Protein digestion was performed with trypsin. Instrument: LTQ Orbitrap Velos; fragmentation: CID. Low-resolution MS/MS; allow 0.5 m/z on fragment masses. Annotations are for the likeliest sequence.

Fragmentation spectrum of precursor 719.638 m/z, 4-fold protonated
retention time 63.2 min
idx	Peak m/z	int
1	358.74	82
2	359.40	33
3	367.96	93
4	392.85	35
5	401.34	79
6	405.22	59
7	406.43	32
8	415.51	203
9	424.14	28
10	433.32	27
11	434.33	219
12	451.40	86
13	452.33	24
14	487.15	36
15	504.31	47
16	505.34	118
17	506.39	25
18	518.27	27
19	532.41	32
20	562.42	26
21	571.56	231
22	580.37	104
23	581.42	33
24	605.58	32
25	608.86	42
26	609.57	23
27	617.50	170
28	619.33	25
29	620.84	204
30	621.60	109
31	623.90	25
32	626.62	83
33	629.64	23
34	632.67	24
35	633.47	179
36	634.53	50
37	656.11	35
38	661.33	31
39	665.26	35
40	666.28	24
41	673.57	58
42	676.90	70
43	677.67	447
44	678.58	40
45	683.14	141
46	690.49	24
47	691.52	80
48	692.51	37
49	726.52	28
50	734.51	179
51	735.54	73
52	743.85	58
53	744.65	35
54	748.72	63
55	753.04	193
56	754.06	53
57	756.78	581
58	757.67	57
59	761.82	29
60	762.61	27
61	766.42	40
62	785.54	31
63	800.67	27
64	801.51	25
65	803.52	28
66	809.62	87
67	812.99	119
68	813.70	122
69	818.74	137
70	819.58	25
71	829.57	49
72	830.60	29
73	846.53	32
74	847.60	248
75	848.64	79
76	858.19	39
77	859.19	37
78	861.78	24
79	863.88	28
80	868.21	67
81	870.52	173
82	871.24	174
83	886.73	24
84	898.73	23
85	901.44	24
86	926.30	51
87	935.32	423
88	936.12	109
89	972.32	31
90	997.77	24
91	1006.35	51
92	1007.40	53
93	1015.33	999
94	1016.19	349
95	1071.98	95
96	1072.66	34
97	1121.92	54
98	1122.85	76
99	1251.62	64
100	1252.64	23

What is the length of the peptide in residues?
It contains 19 residues.

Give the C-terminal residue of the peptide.
R, that is, arginine.

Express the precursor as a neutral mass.
2874.523 Da; that is (m/z − 1.00728) times 4.

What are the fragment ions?
451.40 (y3 +YLR) | 580.37 (y4 +E) | 571.56 (y6^2 +K[iTRAQ8plex]E) | 677.67 (y8^2 +LV) | 756.78 (y10^2 +SA) | 812.99 (y11^2 +L) | 870.52 (y12^2 +D) | 935.32 (y13^2 +E) | 1015.33 (y14^2 +C[Carbamidomethyl]) | 1071.98 (y15^2 +L) | 434.33 (b1 +[iTRAQ8plex]-E) | 505.34 (b2 +A) | 633.47 (b3 +Q) | 734.51 (b4 +T) | 367.96 (b4^2) | 847.60 (b5 +L) | 1251.62 (b8 +C[Carbamidomethyl]ED) | 626.62 (b8^2) | 683.14 (b9^2 +L) | 818.74 (b12^2 +SAL) | 433.32 (y3-H2O) | 691.52 (y5-H2O) | 829.57 (b5-H2O) | 753.04 (b11-H2O^2) | 809.62 (b12-H2O^2) | 452.33 (y3 isotope) | 506.39 (b2 isotope) | 581.42 (y4 isotope) | 634.53 (b3 isotope) | 735.54 (b4 isotope) | 848.64 (b5 isotope) | 1252.64 (b8 isotope)

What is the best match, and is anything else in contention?
[iTRAQ8plex]-EAQTLC[Carbamidomethyl]EDLSALVK[iTRAQ8plex]EEYLR - 0.99

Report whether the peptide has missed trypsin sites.
1, after K14.

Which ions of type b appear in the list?
b1, b2, b3, b4, b5, b8, b9 and b12.

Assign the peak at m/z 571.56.
m/z 571.56 is y6^2: the last 6 residues (KEEYLR), charge 2+.

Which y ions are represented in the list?
y3, y4, y6, y8, y10, y11, y12, y13, y14 and y15.